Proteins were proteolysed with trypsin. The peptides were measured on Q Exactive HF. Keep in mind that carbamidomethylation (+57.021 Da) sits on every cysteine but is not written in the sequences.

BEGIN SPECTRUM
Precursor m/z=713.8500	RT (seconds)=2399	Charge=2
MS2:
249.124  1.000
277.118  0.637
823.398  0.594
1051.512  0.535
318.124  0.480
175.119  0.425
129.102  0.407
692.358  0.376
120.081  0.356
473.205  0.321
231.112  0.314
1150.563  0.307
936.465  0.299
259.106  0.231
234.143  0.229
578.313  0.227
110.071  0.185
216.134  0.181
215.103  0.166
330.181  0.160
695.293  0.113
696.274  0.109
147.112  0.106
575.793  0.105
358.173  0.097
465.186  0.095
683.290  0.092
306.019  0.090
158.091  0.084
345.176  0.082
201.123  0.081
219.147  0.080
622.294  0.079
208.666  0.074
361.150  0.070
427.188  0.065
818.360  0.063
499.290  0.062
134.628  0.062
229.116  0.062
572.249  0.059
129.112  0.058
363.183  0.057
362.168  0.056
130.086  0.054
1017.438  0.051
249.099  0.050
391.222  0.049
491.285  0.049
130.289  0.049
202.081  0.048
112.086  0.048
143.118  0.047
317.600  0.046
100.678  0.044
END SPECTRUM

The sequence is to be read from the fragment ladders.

For precursor m/z 713.8500 and charge 2+: neutral mass 1425.685 Da.

y ladder as read from the C-terminus, with water plus a proton (19.018) as the base:
y1 147.112: +128.094 = K
y2 234.143: +87.031 = S
y3 363.183: +129.040 = E
y4 491.285: +128.102 = K
y5 578.313: +87.028 = S
y6 692.358: +114.045 = N
y7 823.398: +131.040 = M
y8 936.465: +113.067 = L/I
y9 1051.512: +115.047 = D
y10 1150.563: +99.051 = V
Difference between MH+ and the last y ion: 276.13 = a gap that fits E + F, or L/I + Y (order open)

Sequence with mass gaps: [276.13 Da]VDLMNSKESK. Leu and Ile weigh the same, so both are written L.

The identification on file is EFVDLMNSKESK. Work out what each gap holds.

276.13 = EF (calculated 276.111)
Its calculated mass is 1425.681 Da, and the precursor gives 1425.685.

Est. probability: 99%
Labelled peaks: y1 at 147.112, y2 at 234.143, y3 at 363.183, y4 at 491.285, y5 at 578.313, y6 at 692.358, y7 at 823.398, y8 at 936.465, y9 at 1051.512, y10 at 1150.563, y10++ at 575.793, b2 at 277.118, y1-H2O at 129.102, y1-NH3 at 130.086, y2-H2O at 216.134, y3-H2O at 345.176, b2-H2O at 259.106, b3-H2O at 358.173, b4-H2O at 473.205, a2 at 249.124, int DL-CO at 201.123, int NS at 202.081, int VD at 215.103, int DL at 229.116, int FVD at 362.168, F immonium at 120.081